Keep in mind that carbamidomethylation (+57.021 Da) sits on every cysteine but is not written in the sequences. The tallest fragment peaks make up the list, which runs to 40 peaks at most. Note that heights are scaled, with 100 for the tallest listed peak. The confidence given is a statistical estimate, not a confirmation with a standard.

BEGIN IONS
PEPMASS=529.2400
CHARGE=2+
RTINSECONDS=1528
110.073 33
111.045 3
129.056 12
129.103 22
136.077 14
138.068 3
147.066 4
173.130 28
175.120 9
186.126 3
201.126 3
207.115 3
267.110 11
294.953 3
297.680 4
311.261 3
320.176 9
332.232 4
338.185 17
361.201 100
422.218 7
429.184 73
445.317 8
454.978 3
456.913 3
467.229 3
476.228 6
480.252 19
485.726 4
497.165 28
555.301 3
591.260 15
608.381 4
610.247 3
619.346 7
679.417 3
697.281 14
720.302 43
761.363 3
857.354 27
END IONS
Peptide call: SLHEDDWR
Probability: 0.99
Competing matches: none
Mods: none
Calculated mass: 1056.4625 Da
Precursor error: +2.8 ppm
Protein: Lipolysis-stimulated lipoprotein receptor (LSR, Q86X29)
Measured neutral mass: 1056.465 Da
Residues the ladder does not order: none
Peak identities:
  110.073 imm. H
  173.130 a2
  175.120 y1
  201.126 b2
  267.110 HE internal
  320.176 b3-H2O
  338.185 b3
  361.201 y2
  429.184 y6^2
  467.229 b4
  476.228 y3
  485.726 y7^2
  497.165 HEDD internal
  591.260 y4
  697.281 b6
  720.302 y5
  857.354 y6

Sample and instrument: The sample material stems from Homo sapiens. Fragmentation used: HCD.